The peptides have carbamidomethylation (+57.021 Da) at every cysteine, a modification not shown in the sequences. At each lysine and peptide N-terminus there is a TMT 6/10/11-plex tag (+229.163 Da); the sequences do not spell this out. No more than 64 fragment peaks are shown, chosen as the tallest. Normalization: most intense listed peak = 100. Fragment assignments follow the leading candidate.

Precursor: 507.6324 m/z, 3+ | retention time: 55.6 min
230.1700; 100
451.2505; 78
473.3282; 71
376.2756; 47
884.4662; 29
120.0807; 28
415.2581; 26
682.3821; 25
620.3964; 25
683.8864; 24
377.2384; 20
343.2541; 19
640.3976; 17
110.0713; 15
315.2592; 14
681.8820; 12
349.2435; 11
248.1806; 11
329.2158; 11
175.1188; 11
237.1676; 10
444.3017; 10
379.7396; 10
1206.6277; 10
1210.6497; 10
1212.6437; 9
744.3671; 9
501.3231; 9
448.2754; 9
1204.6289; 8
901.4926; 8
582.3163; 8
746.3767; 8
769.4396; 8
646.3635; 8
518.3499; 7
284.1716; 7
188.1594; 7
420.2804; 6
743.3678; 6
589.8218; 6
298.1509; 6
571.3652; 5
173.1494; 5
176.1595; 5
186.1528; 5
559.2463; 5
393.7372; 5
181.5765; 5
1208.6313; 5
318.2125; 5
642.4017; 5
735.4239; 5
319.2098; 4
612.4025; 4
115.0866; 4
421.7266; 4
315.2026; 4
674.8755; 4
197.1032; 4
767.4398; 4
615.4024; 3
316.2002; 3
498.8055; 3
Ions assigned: y1 376.2756 | y2 473.3282 | y2 2+ 237.1676 | y3 620.3964 | y4 735.4239 | y8 2+ 589.8218 | b1 343.2541 | b2 444.3017 | b3 501.3231 | b4 2+ 329.2158 | b5 2+ 393.7372 | b6 901.4926 | b6 2+ 451.2505 | b4-NH3 640.3976 | b5-NH3 769.4396 | b6-NH3 884.4662 | a1 315.2592 | imm. F 120.0807 | cleaved tag 230.1700
Candidates, best first:
1. ITGREDFPK	99%
Modifications: only the fixed ones; Calculated monoisotopic mass: 1519.8764 Da; Share of listed intensity explained: 57%; Protein match: G protein-activated inward rectifier potassium channel 1 (Kcnj3, P63250); Order not fixed by the main ion series: none

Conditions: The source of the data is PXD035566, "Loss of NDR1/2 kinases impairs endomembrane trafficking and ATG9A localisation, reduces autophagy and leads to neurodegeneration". Material from Mus musculus was analysed. Experimental condition: strain: C57BL/6J background; material: hippocampus; time: postnatal day 20; extract: total proteome (phospho-enrichment flow-through), high-pH reversed-phase fraction; tmt mix: 5 control and 5 Ndr1/2 double knockout hippocampi; fraction: high-pH fraction 4. Digestion protease: trypsin. Spectra were recorded on Orbitrap Eclipse using HCD fragmentation.